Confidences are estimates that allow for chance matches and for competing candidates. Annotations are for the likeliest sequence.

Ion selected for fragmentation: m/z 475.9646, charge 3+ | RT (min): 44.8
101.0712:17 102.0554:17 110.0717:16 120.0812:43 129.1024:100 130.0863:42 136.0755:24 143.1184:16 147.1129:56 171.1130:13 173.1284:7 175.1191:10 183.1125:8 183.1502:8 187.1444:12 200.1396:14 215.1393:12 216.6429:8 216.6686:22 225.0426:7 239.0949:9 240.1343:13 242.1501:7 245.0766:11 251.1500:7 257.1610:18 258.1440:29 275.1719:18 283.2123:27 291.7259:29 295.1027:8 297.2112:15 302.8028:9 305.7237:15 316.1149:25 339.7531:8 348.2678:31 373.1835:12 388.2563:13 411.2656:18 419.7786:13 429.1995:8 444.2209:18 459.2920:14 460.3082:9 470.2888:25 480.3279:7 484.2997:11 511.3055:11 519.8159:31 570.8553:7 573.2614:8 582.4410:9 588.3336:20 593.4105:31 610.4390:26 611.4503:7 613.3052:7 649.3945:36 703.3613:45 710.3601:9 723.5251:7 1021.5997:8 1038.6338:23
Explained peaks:
  101.0712 imm(Q)
  102.0554 imm(E)
  129.1024 y1-H2O
  130.0863 y1-NH3
  147.1129 y1
  242.1501 IQ internal
  245.0766 DE internal
  257.1610 y2-H2O
  258.1440 y2-NH3
  275.1719 y2
  297.2112 b5-NH3^2+
  305.7237 b5^2+
  316.1149 DEA internal
  388.2563 y3
  411.2656 b7-NH3^2+
  419.7786 b7^2+
  429.1995 IDEA internal
  459.2920 y4
  470.2888 precursor-NH3^3+
  480.3279 b4-NH3
  484.2997 b8^2+
  511.3055 b9-NH3^2+
  519.8159 b9^2+
  582.4410 a5
  588.3336 y5
  593.4105 b5-NH3
  610.4390 b5
  649.3945 y11^2+
  703.3613 y6
  723.5251 b6
  1021.5997 b9-NH3
  1038.6338 b9
Assignment: KVRLLIDEAIQK
Assignment confidence: very strong, 99%
PTMs: none
Chemical formula: C64H116N18O18
Monoisotopic mass: 1424.8715 Da
Error: +0.3 ppm
Intensity explained: 62%
Cleavages seen: 8 of 11
Organism: Mus musculus
Order not shown by the fragments: V2-L5

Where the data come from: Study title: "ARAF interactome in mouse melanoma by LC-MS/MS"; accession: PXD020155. Organism of origin: Mus musculus. Recorded for this sample: strain: NRAS-mutated mouse melanoma cells; material: cultured melanoma cells; medium: HAM F-12 with 10% fetal bovine serum; extract: anti-ARAF immunoprecipitation, on-bead tryptic digest. Digestion: trypsin. Fragment spectra were generated by HCD and measured on Q Exactive HF-X.